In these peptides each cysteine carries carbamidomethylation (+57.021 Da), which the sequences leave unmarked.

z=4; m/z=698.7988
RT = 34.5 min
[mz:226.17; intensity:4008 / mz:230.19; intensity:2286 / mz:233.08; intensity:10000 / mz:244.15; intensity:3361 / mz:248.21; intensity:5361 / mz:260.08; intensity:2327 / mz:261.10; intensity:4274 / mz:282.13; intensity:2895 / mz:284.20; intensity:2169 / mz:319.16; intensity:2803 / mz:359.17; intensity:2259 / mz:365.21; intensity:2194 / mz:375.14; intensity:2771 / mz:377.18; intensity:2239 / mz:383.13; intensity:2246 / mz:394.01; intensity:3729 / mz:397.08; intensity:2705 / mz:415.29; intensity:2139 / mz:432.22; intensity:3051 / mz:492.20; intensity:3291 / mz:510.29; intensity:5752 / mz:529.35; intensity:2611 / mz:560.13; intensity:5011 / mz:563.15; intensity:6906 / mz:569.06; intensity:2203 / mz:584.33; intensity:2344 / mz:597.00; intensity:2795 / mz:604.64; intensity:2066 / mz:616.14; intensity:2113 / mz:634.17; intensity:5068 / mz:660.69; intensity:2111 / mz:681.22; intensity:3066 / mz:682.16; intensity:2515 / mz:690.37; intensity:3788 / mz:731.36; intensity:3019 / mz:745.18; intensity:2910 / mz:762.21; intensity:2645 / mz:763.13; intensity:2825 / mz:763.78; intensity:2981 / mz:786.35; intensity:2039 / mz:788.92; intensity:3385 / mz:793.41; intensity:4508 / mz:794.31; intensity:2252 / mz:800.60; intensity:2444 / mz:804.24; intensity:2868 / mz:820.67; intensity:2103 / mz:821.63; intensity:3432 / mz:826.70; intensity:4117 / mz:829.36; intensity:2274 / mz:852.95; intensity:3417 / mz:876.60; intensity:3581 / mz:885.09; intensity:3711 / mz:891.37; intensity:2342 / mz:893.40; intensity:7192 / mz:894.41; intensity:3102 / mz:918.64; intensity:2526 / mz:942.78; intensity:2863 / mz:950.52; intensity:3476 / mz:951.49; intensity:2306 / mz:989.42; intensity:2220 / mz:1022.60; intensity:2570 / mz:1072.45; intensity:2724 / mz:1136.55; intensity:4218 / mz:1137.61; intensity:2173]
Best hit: SDKTDSSTAMQDMREEAM(ox)QAADETK
Confidence: 0.85
Other candidates: SDKTDSSTAMQDM(ox)REEAMQAADETK (0.10)
The doubt is over which residue is modified.
Mods: oxidation on M18
Elemental formula: C107H178N32O49S3
Mass error: +2.8 ppm
Matched intensity: 31%
Bond coverage: 11 of 24
Source protein: Uncharacterized protein YtxH (ytxH, P40780)
Position in protein: 101-125
Taxon: Bacillus subtilis
Precursor neutral mass: 2791.166 Da
Order not fixed by the main ion series: S1-K3, D5-A9, Q11-D12, M13-A17, Q19-A20, T24-K25
Labelled peaks for the first candidate: [(230.19, "y2-H2O"), (248.21, "y2"), (282.13, "y5++"), (359.17, "y3-H2O"), (377.18, "y3"), (432.22, "b4"), (492.20, "y4"), (563.15, "y5"), (616.14, "b6-H2O or y6-H2O"), (762.21, "y7"), (763.78, "y13++"), (804.24, "b8-H2O"), (821.63, "y22+++"), (885.09, "y15++"), (891.37, "y8-H2O"), (893.40, "b9"), (894.41, "b9 isotope"), (942.78, "b17++"), (950.52, "y16++")]

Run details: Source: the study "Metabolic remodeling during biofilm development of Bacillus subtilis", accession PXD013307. Species of origin: Bacillus subtilis subsp. subtilis NCIB 3610 = ATCC 6051 = DSM 10. Proteins were proteolysed with trypsin. Tandem mass spectra were obtained by HCD. Fragment tolerance: 0.5 m/z.